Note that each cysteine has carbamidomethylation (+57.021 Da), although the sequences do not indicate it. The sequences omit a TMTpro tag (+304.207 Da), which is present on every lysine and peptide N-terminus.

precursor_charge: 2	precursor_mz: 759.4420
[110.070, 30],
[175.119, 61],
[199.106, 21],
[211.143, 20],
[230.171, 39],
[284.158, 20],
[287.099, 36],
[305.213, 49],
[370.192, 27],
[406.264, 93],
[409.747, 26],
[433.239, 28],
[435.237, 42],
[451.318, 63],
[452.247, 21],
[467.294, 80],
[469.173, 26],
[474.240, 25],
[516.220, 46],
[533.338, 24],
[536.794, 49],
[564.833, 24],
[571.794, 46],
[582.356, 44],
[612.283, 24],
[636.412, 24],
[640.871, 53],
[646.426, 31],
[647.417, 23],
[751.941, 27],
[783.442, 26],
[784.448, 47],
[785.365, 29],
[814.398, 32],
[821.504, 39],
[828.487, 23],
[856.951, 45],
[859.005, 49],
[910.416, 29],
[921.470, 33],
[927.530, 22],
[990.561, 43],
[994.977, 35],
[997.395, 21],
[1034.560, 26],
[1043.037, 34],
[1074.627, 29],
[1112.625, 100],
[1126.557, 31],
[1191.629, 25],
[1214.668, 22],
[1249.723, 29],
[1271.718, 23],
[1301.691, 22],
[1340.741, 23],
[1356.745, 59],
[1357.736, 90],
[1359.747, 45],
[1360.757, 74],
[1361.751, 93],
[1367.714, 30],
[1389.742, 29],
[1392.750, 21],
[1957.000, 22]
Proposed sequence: TVAACNLPIVR
Assignment confidence: 98%
Formula: C60[13C]7H117N17[15N]2O18S | Theoretical neutral mass: 1516.8720 Da | Mass error: -1.7 ppm | Explained intensity: 19% | Backbone bonds with an ion: 5 of 10 | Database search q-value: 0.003 | Protein's organism: Homo sapiens | Neutral mass: 1516.869 Da | Order not fixed by the main ion series: V2-A4, C5-N6, P8-V10
Identified fragments:
175.119 y1
305.213 whole tag
406.264 b1
467.294 y4-NH3
647.417 b4
921.470 b6
1034.560 b7
1112.625 y10

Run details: Biological source: Homo sapiens. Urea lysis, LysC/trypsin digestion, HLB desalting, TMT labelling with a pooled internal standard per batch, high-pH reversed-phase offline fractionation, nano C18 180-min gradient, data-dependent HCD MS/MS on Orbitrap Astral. Sample conditions: run type: fraction series; material: spinal cord tissue; extract: high-pH reversed-phase peptide fraction; fraction: 05. The protein sample was treated with trypsin for digestion. Spectra were recorded on Orbitrap Astral using HCD fragmentation.